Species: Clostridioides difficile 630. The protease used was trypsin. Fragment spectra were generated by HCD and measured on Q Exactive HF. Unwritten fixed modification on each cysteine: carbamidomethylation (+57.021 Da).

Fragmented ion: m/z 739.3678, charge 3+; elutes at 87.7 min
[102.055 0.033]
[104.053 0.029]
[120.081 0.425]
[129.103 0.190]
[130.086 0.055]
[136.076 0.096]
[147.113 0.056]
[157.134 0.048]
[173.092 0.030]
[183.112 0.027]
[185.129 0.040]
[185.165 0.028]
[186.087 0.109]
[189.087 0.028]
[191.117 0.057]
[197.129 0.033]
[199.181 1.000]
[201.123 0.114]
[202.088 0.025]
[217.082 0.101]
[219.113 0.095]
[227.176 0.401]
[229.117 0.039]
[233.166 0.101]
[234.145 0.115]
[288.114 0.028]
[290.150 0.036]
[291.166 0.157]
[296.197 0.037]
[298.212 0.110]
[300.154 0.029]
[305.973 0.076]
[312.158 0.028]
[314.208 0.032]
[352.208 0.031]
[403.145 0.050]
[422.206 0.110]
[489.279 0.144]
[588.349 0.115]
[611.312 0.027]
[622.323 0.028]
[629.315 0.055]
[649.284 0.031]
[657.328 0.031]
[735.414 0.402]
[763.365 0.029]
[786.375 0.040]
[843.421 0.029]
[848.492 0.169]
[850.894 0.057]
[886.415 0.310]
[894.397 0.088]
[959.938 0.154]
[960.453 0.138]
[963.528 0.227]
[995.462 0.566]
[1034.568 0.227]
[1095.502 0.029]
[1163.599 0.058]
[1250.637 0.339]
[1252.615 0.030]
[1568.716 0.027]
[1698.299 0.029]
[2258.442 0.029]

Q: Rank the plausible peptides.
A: LIAFAEEEGTRFETSLMGSK (firm, 99%)

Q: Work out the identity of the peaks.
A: {"147.113": "y1", "234.145": "y2", "291.166": "y3", "422.206": "y4", "622.323": "y6", "657.328": "y12++", "786.375": "y14++", "850.894": "y15++", "886.415": "y16++", "959.938": "y17++", "995.462": "y18++", "227.176": "b2", "298.212": "b3", "960.453": "b9", "129.103": "y1-H2O", "130.086": "y1-NH3", "199.181": "a2", "157.134": "int IA-CO", "183.112": "int SL-H2O", "185.129": "int IA", "189.087": "int TS", "191.117": "int AF-CO", "201.123": "int SL", "219.113": "int AF", "290.150": "int AFA", "102.055": "imm E", "104.053": "imm M", "120.081": "imm F"}
Likely also present: LLSEADIFVTNVR (2+), giving b3 314.208, y4 489.279, y5 588.349, b6 629.315, y6 735.414, y7 848.492, y8 963.528, y9 1034.568, y10 1163.599, y11 1250.637